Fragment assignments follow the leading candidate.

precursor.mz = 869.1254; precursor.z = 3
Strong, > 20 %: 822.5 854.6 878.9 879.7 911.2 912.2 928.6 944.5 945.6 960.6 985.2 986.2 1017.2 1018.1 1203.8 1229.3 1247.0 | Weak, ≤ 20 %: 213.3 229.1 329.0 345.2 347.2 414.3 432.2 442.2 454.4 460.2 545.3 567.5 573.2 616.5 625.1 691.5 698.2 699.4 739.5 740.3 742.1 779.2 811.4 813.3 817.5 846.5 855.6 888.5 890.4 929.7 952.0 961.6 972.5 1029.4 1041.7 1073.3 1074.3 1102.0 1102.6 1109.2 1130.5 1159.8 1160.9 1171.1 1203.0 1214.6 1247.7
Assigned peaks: 1017.2 = y(18)^2+ | 911.2 = y(16)^2+ | 854.6 = y(15)^2+ | 944.5 = y(9) | 822.5 = b(15)-H2O^2+ | 960.6 = y(17)^2+ | 945.6 = y(9) isotope | 1247.0 = y(23)^2+ | 460.2 = b(5) | 1102.0 = y(20)^2+ | 432.2 = a(5) | 1159.8 = y(21)^2+ | 573.2 = b(6) | 1214.6 = y(11)-NH3 | 442.2 = b(5)-H2O | 545.3 = a(6) | 1203.0 = y(22)^2+ | 616.5 = y(11)^2+ | 691.5 = y(6) | 811.4 = y(14)^2+
Matches:
1. ISSDGIIVLSM(+15.99)EIMRPGVSENTLK, weak, 55%
2. ISSDGIIVLSMEIM(+15.99)RPGVSENTLK, weak, 40%

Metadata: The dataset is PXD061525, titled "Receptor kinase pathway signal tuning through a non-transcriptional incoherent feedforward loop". Sample: Arabidopsis thaliana. Enzyme used for proteolysis: trypsin. For these measurements the instrument was Orbitrap Fusion. Low-resolution MS/MS; allow 0.5 m/z on fragment masses.